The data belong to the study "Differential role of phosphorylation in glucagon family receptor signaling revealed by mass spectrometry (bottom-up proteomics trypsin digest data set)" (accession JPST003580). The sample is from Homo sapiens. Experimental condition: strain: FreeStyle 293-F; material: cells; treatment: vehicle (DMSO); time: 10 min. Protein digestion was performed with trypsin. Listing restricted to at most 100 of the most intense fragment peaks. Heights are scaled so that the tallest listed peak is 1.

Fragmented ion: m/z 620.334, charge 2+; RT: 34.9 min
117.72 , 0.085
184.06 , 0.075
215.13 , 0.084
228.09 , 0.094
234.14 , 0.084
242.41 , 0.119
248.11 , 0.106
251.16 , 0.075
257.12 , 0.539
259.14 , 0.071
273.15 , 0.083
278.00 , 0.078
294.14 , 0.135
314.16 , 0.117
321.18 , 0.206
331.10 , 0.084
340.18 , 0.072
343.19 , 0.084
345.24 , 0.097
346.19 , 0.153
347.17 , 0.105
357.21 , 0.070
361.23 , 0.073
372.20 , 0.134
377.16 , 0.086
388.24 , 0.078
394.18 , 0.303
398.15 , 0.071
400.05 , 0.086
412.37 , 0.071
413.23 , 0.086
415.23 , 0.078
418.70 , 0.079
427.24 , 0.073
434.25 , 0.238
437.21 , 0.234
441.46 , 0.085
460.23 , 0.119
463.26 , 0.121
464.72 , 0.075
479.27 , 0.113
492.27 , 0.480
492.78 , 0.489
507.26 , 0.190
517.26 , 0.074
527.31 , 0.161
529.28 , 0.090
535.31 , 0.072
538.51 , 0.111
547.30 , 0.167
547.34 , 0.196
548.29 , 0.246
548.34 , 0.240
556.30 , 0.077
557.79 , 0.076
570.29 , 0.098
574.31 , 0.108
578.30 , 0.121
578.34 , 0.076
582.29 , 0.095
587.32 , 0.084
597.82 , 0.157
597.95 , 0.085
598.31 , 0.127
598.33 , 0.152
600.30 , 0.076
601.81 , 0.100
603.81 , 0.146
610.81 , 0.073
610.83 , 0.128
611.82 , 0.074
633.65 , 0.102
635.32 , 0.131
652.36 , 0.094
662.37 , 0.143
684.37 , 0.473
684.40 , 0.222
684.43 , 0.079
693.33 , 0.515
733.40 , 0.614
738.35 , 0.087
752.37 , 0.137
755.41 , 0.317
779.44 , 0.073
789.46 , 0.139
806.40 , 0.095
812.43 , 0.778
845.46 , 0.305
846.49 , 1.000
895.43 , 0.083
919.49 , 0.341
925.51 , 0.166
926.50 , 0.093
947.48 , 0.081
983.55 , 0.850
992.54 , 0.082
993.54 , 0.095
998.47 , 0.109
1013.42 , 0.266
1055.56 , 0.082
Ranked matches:
1) [+57.0215]-AQHLADILSSK: 90%
Modified residues: carbamidomethylation on the N-terminus
Molecular formula: C53H90N16O18
Explained intensity: 44%
Bond coverage: 8 of 10
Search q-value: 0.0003
Taxon: Homo sapiens
Neutral mass: 1238.653 Da
Order not shown by the fragments: S9-K11
Matched peaks:
- b2, 257.12
- y3, 321.18
- b6²⁺, 347.17
- b3-NH3, 377.16
- b3, 394.18
- int LADI, 413.23
- y8-NH3²⁺, 415.23
- y4, 434.25
- int HLAD, 437.21
- a4, 479.27
- y9²⁺, 492.27
- y9²⁺ isotope, 492.78
- b4, 507.26
- y10-H2O²⁺, 547.30
- y5, 547.34
- y10²⁺, 556.30
- b5, 578.30
- p-NH3²⁺, 611.82
- y6, 662.37
- b6, 693.33
- y7, 733.40
- b7, 806.40
- y8, 846.49
- b8, 919.49
- y9, 983.55